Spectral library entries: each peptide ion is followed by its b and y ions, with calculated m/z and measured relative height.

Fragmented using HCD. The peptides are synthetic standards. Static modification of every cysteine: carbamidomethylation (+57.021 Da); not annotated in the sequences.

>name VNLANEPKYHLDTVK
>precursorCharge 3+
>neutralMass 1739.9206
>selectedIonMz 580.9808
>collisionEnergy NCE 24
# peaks
147.113; 0.127 = y1
214.119; 0.410 = b2
327.203; 0.102 = b3
347.229; 0.035 = y3
398.240; 0.025 = b4
462.256; 0.037 = y4
550.809; 0.171 = y9(2+)
640.343; 0.025 = b11(2+)
641.325; 0.030 = b6
672.351; 0.276 = y11(2+)
707.870; 0.629 = y12(2+)
764.412; 1.000 = y13(2+)
821.433; 0.540 = y14(2+)
1100.610; 0.055 = y9
END

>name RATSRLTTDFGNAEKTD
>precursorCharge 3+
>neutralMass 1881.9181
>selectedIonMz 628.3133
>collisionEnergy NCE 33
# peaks
134.045; 0.023 = y1
235.092; 0.122 = y2
286.667; 0.013 = b5(2+)
363.187; 0.112 = y3
393.733; 0.005 = b7(2+)
444.257; 0.010 = b8(2+)
492.230; 0.017 = y4
501.770; 0.423 = b9(2+)
575.304; 0.054 = b10(2+)
603.815; 0.084 = b11(2+)
660.836; 0.299 = b12(2+)
696.355; 0.308 = b13(2+)
760.876; 1.000 = b14(2+)
824.924; 0.297 = b15(2+)
881.400; 0.026 = y8
1002.533; 0.010 = b9
END

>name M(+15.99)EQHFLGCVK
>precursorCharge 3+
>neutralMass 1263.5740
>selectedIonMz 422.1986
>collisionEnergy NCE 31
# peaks
147.113; 0.274 = y1
246.181; 0.141 = y2
277.085; 0.017 = b2
362.197; 0.041 = y6(2+)
405.144; 0.107 = b3
406.212; 0.103 = y3
430.726; 0.150 = y7(2+)
463.233; 1.000 = y4
542.203; 0.080 = b4
576.317; 0.569 = y5
689.271; 0.021 = b5
723.386; 0.281 = y6
860.445; 0.047 = y7
END

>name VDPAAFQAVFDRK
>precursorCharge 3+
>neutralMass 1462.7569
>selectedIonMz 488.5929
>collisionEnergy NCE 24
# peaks
147.113; 0.029 = y1
152.111; 0.008 = y2(2+)
215.103; 0.196 = b2
283.158; 0.013 = y4(2+)
303.214; 0.035 = y2
332.692; 0.020 = y5(2+)
418.241; 0.015 = y3
432.240; 0.021 = y7(2+)
505.775; 0.025 = y8(2+)
541.293; 0.096 = y9(2+)
565.309; 0.136 = y4
576.812; 0.097 = y10(2+)
601.298; 0.008 = b6
625.338; 1.000 = y11(2+)
664.378; 0.034 = y5
682.852; 0.131 = y12(2+)
735.415; 0.054 = y6
863.473; 0.036 = y7
1010.542; 0.034 = y8
1081.579; 0.021 = y9
END

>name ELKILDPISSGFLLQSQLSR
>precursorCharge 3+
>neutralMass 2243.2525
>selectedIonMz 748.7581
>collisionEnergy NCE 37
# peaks
175.119; 0.195 = y1
243.134; 0.023 = b2
262.151; 0.238 = y2
371.229; 0.052 = b3
375.235; 0.143 = y3
405.242; 0.043 = b7(2+)
461.784; 0.014 = b8(2+)
484.313; 0.151 = b4
503.294; 0.166 = y4
505.300; 0.018 = b9(2+)
577.327; 0.019 = b11(2+)
590.326; 0.801 = y5
597.397; 0.131 = b5
650.861; 0.014 = b12(2+)
712.424; 0.319 = b6
718.384; 0.916 = y6
809.477; 0.097 = b7
831.468; 1.000 = y7
922.561; 0.104 = b8
944.552; 0.422 = y8
1009.593; 0.020 = b9
1091.621; 0.117 = y9
1148.642; 0.141 = y10
1153.646; 0.088 = b11
1235.674; 0.102 = y11
1300.715; 0.070 = b12
1322.706; 0.264 = y12
1413.799; 0.033 = b13
END

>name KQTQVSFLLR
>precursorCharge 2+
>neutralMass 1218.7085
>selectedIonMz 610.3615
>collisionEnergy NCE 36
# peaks
175.119; 0.303 = y1
257.161; 0.126 = b2
288.203; 0.058 = y2
358.208; 0.029 = b3
401.287; 0.051 = y3
410.222; 0.012 = b7(2+)
548.355; 0.083 = y4
585.336; 0.010 = b5
635.388; 0.405 = y5
734.456; 0.318 = y6
862.515; 0.260 = y7
932.520; 0.010 = b8
963.562; 1.000 = y8
1091.621; 0.312 = y9
END

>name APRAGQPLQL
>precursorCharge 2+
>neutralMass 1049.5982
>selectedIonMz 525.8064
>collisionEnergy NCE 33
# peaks
132.102; 0.046 = y1
169.097; 0.025 = b2
260.160; 0.137 = y2
291.161; 0.089 = b6(2+)
325.198; 0.028 = b3
339.688; 0.469 = b7(2+)
373.245; 0.012 = y3
396.230; 0.110 = b8(2+)
396.235; 0.110 = b4
453.257; 0.063 = b5
460.259; 0.047 = b9(2+)
470.297; 0.075 = y4
581.315; 1.000 = b6
678.368; 0.025 = b7
791.452; 0.548 = b8
882.516; 0.011 = y8
919.511; 0.060 = b9
979.568; 0.004 = y9
END